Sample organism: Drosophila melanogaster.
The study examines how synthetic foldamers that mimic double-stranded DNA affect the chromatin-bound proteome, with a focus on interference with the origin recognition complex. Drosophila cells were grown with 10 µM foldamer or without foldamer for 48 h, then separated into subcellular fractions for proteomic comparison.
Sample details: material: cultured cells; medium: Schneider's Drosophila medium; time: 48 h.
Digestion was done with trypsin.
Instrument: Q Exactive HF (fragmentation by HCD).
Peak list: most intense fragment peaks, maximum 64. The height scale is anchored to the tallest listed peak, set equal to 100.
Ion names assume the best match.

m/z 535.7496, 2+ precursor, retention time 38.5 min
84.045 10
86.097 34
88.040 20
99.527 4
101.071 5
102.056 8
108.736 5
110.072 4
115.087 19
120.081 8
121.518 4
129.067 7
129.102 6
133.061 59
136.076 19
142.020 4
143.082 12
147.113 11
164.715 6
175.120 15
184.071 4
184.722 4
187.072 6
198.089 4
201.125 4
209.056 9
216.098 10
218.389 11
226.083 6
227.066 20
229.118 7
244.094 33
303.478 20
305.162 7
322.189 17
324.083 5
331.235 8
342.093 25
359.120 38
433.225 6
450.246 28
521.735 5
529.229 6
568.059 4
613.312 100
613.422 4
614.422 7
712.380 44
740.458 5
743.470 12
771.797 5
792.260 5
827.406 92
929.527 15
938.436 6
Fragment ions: y1 (175.120); y2 (322.189); y3 (450.246); y4 (613.312); y5 (712.380); y6 (827.406); b2 (244.094); b3 (359.120); y2-NH3 (305.162); y3-NH3 (433.225); y7-NH3 (938.436); b2-H2O (226.083); b2-NH3 (227.066); b3-NH3 (342.093); a1 (88.040); a2 (216.098); imm Q-NH3 (84.045); imm Q (101.071); imm F (120.081); imm Y (136.076)
Assignment: DQDVYQFR
P(correct): 99%
Molecular formula: C47H67N13O16 | Error: +1.7 ppm | Matched intensity: 61% | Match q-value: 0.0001 | Observed mass: 1069.485 Da | Order not shown by the fragments: D1-Q2